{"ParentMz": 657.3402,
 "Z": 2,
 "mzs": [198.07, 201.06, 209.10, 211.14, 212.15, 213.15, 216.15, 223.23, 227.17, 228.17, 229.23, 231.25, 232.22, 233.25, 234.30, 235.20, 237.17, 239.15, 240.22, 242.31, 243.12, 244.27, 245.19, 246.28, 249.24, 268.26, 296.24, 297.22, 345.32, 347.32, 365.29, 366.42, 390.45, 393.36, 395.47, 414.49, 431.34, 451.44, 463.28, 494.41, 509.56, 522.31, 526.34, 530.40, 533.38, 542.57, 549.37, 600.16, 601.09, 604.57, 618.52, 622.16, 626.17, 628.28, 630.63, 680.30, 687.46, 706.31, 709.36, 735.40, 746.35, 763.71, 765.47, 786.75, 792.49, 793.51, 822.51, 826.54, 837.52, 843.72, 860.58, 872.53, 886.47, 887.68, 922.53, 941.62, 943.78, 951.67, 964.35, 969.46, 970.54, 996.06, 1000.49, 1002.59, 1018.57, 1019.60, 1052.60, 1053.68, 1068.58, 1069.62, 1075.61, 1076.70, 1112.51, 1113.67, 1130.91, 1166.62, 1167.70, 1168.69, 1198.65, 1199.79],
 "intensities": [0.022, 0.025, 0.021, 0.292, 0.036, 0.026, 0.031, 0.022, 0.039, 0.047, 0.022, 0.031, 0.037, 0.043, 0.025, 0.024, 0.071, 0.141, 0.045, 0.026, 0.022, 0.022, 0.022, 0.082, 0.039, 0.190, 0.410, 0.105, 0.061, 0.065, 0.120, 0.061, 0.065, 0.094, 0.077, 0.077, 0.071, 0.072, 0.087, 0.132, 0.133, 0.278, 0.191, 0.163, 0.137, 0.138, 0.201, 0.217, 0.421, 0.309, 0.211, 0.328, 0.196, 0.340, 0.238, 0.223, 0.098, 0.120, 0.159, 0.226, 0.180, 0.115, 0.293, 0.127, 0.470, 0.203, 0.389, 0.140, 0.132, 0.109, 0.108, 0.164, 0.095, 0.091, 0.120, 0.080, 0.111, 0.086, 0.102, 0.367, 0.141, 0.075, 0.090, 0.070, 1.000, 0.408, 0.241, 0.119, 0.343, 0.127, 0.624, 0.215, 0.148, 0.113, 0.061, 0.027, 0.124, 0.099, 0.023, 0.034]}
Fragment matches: none
Possible identities: unassigned
Precursor neutral mass: 1312.666 Da

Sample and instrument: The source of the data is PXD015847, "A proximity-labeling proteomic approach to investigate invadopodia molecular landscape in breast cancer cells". Taxonomy: Homo sapiens. Sample details: strain: MDA-MB-231; material: cells; extract: avidin pulldown of biotinylated proteins. Digested with trypsin. Recorded on LTQ Orbitrap Velos. Fragment tolerance: 0.5 m/z.